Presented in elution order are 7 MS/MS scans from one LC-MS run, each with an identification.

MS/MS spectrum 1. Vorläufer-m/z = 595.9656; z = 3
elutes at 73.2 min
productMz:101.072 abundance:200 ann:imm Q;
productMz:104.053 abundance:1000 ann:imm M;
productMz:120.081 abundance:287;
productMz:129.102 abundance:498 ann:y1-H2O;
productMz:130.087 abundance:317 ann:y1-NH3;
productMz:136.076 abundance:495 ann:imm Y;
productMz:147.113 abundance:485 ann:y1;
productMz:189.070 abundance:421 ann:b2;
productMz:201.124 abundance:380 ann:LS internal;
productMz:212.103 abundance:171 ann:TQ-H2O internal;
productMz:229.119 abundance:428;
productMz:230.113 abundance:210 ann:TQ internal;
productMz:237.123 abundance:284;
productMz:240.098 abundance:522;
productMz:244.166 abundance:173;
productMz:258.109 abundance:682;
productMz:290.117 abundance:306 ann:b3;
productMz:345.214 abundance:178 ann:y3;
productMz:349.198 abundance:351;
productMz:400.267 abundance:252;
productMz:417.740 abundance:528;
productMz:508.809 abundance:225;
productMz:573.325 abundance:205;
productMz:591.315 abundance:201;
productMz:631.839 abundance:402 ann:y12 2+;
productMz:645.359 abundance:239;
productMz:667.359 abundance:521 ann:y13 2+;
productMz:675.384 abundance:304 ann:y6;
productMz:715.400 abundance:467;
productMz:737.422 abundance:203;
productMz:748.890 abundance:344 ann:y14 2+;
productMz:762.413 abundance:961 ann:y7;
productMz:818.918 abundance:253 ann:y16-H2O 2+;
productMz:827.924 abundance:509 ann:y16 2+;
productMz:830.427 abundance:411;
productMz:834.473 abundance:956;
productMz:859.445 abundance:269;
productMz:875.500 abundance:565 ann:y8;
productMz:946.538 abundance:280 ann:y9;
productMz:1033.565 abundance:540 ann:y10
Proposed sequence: MGTYATQSALSSSRPTK (confident)
Elemental formula: C74H124N22O27S
Bonds covered: 12 of 16
Neutral mass: 1784.875 Da
Stretches of unproven order: T6-Q7, S12-R14, P15-T16

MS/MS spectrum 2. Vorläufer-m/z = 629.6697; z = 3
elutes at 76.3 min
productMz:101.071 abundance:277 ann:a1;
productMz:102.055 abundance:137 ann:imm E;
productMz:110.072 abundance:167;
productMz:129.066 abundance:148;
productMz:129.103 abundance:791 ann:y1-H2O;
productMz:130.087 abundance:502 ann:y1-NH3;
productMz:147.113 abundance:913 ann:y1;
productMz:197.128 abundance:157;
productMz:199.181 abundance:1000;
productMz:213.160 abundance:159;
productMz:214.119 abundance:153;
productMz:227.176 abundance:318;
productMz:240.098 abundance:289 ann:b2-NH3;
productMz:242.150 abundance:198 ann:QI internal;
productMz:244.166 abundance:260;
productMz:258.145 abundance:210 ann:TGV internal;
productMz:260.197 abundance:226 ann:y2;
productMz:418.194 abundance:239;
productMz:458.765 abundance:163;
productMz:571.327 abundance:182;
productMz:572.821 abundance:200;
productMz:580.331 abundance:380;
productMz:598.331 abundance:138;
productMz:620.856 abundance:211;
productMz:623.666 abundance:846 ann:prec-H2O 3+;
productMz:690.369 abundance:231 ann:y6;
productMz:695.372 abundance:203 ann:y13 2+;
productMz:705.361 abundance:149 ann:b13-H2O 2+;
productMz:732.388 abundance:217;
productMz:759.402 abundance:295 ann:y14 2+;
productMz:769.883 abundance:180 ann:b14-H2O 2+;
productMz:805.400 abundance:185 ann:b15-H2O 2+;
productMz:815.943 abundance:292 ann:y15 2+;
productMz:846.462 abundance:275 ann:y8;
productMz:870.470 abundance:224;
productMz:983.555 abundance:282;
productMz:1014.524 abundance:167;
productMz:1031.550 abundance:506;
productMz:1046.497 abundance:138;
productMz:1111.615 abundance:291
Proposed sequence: QQIQARNTTGVTEEALK (fairly confident)
Elemental formula: C78H135N25O29
Bonds covered: 7 of 16
Neutral mass: 1885.987 Da
Stretches of unproven order: A5-T9, G10-V11, T12-A15

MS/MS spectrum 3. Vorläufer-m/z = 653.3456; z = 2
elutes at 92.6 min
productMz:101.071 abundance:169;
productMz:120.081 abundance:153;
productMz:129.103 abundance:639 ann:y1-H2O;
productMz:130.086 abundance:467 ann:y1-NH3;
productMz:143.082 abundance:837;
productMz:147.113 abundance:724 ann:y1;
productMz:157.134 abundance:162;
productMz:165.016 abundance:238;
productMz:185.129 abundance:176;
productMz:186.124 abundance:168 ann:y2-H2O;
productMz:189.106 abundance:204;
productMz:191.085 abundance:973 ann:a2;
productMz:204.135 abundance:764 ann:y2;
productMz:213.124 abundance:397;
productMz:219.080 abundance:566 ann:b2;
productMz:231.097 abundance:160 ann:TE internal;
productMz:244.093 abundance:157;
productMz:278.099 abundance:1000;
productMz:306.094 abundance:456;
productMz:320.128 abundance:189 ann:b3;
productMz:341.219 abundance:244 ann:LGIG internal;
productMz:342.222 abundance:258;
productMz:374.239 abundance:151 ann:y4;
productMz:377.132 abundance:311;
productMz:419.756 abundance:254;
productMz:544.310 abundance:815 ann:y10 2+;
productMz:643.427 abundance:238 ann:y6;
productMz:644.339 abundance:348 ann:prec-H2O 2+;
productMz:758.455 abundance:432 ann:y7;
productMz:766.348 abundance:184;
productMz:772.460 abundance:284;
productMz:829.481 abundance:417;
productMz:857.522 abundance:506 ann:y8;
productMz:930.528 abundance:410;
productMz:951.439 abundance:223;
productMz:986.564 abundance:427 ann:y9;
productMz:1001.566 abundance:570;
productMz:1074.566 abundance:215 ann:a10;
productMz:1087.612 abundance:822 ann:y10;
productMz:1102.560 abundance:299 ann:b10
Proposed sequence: SMTEVDRLGIGK (confident)
Elemental formula: C54H96N16O19S
Bonds covered: 8 of 11
Neutral mass: 1304.677 Da
Stretches of unproven order: S1-M2, R7-L8, G9-I10

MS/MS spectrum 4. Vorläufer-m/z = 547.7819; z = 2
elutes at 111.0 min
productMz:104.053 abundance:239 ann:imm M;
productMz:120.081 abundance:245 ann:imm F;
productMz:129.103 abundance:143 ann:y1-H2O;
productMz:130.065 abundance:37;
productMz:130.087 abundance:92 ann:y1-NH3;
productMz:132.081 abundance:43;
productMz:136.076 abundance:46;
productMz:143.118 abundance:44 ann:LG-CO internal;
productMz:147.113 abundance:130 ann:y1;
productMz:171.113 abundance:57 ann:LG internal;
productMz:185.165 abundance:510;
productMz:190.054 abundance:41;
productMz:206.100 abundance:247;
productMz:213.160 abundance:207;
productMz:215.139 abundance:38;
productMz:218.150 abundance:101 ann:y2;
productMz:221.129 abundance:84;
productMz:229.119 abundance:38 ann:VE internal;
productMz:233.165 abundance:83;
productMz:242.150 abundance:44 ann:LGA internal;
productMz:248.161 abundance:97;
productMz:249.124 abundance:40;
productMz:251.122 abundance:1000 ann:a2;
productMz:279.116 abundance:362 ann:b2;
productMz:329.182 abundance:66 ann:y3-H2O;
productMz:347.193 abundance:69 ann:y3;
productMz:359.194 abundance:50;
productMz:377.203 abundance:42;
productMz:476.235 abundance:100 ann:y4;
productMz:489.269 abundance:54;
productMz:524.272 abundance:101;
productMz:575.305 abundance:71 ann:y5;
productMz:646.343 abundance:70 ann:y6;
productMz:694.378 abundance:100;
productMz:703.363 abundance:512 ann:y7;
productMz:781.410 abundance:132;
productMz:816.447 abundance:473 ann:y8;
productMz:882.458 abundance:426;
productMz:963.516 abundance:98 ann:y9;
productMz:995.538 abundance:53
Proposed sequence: MFLGAVEEAK (confident)
Elemental formula: C49H79N11O15S
Bonds covered: 9 of 9
Neutral mass: 1093.549 Da
Stretches of unproven order: none

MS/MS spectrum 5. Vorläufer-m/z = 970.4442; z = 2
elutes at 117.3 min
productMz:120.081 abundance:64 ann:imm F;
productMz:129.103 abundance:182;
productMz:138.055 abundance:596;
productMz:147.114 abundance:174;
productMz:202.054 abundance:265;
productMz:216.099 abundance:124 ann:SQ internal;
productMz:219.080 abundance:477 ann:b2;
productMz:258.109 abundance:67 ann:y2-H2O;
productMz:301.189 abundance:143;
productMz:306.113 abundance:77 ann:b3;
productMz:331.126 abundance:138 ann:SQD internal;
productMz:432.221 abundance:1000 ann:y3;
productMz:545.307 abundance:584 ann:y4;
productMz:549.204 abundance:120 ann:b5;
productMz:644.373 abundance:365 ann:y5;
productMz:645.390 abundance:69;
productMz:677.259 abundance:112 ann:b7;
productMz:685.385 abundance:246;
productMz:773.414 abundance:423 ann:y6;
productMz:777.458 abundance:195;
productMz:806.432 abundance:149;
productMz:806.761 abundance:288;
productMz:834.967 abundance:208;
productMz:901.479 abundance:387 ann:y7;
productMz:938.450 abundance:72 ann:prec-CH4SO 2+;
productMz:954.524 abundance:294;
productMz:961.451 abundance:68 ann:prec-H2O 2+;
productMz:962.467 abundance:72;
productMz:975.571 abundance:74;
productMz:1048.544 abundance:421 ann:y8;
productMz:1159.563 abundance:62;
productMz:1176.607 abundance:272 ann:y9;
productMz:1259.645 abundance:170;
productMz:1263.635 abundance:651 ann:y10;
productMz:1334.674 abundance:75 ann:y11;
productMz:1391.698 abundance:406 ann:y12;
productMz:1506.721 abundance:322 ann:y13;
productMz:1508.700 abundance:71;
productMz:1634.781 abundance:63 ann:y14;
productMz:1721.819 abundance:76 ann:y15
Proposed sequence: AM[Oxidation]SQDGASQFQEVIRQE (confident)
Elemental formula: C79H126N24O31S
Bonds covered: 13 of 16
Neutral mass: 1938.874 Da
Stretches of unproven order: A1-M2, R15-E17

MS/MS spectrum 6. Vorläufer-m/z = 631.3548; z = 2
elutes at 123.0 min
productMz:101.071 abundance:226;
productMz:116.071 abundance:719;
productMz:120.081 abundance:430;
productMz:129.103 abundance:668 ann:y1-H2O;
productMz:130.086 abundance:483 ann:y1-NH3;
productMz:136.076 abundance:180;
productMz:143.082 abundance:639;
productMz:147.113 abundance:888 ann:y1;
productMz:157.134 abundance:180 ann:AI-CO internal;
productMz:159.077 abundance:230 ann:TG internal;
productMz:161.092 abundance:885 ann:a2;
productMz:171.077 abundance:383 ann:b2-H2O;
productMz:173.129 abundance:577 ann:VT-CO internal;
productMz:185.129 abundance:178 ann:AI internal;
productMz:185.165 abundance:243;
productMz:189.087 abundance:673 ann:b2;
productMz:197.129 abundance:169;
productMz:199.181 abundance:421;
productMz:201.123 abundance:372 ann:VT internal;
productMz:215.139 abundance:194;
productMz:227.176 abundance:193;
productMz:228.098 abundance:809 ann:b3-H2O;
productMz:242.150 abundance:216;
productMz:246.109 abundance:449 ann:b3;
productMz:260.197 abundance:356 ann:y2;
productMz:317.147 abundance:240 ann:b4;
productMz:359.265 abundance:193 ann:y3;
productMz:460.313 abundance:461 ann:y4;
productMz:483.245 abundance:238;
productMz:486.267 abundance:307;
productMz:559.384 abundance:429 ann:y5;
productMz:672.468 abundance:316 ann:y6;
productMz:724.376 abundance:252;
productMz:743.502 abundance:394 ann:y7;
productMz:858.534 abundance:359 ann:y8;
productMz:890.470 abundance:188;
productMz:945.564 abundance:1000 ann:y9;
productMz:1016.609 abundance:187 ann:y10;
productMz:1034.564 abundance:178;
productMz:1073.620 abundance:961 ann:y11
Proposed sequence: STGASDAIVTVLK (confident)
Elemental formula: C54H96N14O20
Bonds covered: 11 of 12
Neutral mass: 1260.695 Da
Stretches of unproven order: S1-T2

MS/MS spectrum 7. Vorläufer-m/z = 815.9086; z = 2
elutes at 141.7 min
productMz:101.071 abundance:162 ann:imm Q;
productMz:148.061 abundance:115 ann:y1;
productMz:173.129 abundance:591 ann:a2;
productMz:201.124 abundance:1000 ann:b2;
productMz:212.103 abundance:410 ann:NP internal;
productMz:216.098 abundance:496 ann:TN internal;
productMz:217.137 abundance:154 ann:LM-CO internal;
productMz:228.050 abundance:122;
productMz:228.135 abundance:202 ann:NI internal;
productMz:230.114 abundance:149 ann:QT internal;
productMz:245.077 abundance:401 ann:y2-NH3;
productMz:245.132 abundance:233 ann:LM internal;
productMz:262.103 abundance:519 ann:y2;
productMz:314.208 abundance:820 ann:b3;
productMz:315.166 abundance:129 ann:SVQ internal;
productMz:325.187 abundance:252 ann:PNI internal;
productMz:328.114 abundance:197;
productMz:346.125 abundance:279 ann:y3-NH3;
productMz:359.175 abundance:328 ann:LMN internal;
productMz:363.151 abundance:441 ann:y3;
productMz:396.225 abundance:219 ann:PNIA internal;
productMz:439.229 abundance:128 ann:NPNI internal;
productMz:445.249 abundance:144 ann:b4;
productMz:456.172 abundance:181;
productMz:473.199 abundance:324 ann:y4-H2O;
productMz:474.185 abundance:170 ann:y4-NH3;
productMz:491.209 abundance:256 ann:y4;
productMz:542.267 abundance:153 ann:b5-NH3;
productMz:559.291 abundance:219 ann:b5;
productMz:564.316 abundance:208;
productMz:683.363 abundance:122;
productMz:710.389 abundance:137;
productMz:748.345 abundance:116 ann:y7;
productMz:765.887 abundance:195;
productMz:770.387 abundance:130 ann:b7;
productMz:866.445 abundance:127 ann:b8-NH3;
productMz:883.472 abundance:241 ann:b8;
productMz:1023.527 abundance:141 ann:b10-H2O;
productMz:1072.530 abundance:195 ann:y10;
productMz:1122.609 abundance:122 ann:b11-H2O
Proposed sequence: TVLMNPNIASVQTNE (confident)
Elemental formula: C68H115N19O25S
Bonds covered: 10 of 14
Neutral mass: 1629.803 Da
Stretches of unproven order: T1-V2, P6-N7, A9-V11

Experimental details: The origin of the sample is Homo sapiens. Sample details: method: Q Exactive, LC-MS/MS. Acquired with HCD fragmentation.